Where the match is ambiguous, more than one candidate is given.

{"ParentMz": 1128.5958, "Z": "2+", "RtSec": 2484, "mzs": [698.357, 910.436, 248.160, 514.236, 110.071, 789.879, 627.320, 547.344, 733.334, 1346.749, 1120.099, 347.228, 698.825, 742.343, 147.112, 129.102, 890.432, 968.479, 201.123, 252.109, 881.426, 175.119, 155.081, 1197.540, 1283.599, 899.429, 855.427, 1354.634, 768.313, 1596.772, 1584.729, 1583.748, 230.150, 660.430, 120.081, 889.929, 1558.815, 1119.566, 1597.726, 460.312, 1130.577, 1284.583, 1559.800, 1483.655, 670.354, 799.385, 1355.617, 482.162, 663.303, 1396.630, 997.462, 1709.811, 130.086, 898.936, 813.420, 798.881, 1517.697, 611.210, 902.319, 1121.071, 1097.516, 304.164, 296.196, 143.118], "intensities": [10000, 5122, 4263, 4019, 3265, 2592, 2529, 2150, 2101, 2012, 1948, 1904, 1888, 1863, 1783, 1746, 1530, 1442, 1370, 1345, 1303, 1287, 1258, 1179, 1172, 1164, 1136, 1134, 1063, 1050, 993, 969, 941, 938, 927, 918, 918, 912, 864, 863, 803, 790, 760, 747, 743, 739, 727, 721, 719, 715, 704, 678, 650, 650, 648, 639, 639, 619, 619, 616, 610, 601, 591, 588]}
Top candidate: RNQDLAPN(deam)SAEQASILSLVTK (99%)
Formula: C95H162N28O35; Calculated monoisotopic mass: 2255.1757 Da; Error: +0.6 ppm; Taxon: Homo sapiens; Order not fixed by the main ion series: R1-D4, P7-N8, A10-E11
Interpreted peaks: {"698.357": "b6", "910.436": "b8", "248.160": "y2", "514.236": "b4", "789.879": "b15-H2O²⁺", "627.320": "b5", "547.344": "y5", "733.334": "b14-H2O²⁺", "1346.749": "y13", "347.228": "y3", "698.825": "b13²⁺", "742.343": "b14²⁺", "147.112": "y1", "129.102": "y1-H2O", "890.432": "b17-NH3²⁺", "201.123": "SI internal", "1197.540": "b11", "855.427": "b16²⁺", "1596.772": "b15", "230.150": "y2-H2O", "660.430": "y6", "889.929": "b17-H2O²⁺", "1558.815": "y15", "460.312": "y4", "1483.655": "b14", "799.385": "b15²⁺ isotope", "663.303": "b12²⁺", "1396.630": "b13", "997.462": "b9", "130.086": "y1-NH3", "898.936": "b17²⁺", "798.881": "b15²⁺"}

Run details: Sample: Homo sapiens. The sample: run type: fraction series; strain: MHCC97H; material: cells; health: hepatocellular carcinoma; method: Q Exactive, data-dependent LC-MS/MS. Fragmented using HCD.